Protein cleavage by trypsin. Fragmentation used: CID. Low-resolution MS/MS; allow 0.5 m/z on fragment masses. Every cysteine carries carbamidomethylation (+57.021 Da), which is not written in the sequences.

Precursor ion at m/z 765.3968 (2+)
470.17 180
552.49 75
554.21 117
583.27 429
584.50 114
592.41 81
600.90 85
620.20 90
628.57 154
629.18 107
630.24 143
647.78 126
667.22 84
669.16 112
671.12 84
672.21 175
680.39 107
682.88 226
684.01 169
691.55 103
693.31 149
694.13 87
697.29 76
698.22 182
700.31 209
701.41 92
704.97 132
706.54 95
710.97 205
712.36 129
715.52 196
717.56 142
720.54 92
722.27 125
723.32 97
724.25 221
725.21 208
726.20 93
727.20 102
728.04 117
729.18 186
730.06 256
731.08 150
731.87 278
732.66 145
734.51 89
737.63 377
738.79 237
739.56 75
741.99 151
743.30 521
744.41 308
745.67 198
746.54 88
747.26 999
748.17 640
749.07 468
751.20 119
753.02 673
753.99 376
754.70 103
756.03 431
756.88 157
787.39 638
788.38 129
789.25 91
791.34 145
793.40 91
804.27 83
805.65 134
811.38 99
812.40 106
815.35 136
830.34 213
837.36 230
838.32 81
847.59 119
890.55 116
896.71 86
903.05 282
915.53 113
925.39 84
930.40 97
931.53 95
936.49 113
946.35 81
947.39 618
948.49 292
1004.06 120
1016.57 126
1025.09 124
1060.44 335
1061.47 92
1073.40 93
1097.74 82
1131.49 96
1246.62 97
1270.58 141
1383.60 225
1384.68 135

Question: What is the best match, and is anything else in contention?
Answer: GLIDALCSPDDLIK
Posterior probability: 99%
Other possibilities: none

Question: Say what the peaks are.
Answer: y6 (700.31) | y7 (787.39) | y8 (947.39) | y9 (1060.44) | y10 (1131.49) | y11 (1246.62) | y12^2 (680.39) | b5 (470.17) | b6 (583.27) | b7 (743.30) | b8 (830.34) | b12 (1270.58) | b13 (1383.60) | y8-NH3 (930.40) | p-H2O^2 (756.03) | y6 M+1 (701.41) | b7 M+1 (744.41) | y7 M+1 (788.38) | y8 M+1 (948.49) | y9 M+1 (1061.47) | b13 M+1 (1384.68)

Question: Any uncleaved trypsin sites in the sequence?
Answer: Zero.